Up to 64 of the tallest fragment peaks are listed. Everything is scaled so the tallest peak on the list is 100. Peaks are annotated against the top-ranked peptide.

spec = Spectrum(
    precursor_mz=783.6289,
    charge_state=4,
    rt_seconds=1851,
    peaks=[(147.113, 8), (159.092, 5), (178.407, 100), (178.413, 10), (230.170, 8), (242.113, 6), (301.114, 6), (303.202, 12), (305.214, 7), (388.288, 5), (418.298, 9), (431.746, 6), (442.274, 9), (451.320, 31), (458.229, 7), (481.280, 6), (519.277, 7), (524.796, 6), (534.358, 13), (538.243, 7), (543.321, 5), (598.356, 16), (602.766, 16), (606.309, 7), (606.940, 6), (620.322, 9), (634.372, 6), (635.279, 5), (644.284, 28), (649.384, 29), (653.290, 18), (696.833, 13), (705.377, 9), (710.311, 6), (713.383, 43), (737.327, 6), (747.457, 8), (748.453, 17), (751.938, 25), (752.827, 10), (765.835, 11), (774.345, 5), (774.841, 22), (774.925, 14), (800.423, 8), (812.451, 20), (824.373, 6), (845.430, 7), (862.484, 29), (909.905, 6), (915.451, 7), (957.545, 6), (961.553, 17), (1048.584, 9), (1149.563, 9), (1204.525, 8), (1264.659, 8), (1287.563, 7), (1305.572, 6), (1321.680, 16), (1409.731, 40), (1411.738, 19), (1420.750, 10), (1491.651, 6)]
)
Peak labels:
| m/z | ion |
|---|---|
| 159.092 | Imm-W |
| 301.114 | internal-NGE |
| 305.214 | cleaved tag |
| 442.274 | b1 |
| 451.320 | y1 |
| 458.229 | b5 2+ |
| 534.358 | y2-CH4SO |
| 538.243 | b6 2+ |
| 543.321 | b2 |
| 598.356 | y2 |
| 602.766 | b7 2+ |
| 644.284 | b8-H2O 2+ |
| 649.384 | y3-CH4SO |
| 653.290 | b8 2+ |
| 713.383 | y3 |
| 737.327 | b9-H2O 2+ |
| 748.453 | y4-CH4SO |
| 765.835 | b10-H2O 2+ |
| 774.841 | b10 2+ |
| 800.423 | b4 |
| 812.451 | y4 |
| 824.373 | b11 2+ |
| 909.905 | b13 2+ |
| 915.451 | b5 |
| 1204.525 | b7 |
| 1287.563 | b8-H2O |
| 1305.572 | b8 |
| 1491.651 | b9 |
Candidate: [TMTpro]-HTQEN[Deamidated]C[Carbamidomethyl]ETWGVNGETGTLVDM[Oxidation]K[TMTpro]
Conf.: very strong, 98%
Also possible: none
Modified residues: a TMTpro tag on the N-terminus, deamidation on N5, carbamidomethylation on C6, oxidation on M21 and a TMTpro tag on K22 | Elemental formula: C119[13C]14H209N31[15N]4O47S2 | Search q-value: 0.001 | Observed mass: 3130.486 Da

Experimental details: Organism of origin: Homo sapiens. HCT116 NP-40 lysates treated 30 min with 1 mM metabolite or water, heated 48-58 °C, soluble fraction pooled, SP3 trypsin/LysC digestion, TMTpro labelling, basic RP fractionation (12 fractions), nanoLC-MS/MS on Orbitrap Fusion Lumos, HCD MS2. enzyme=trypsin. Which instrument and fragmentation? Orbitrap Fusion Lumos and HCD.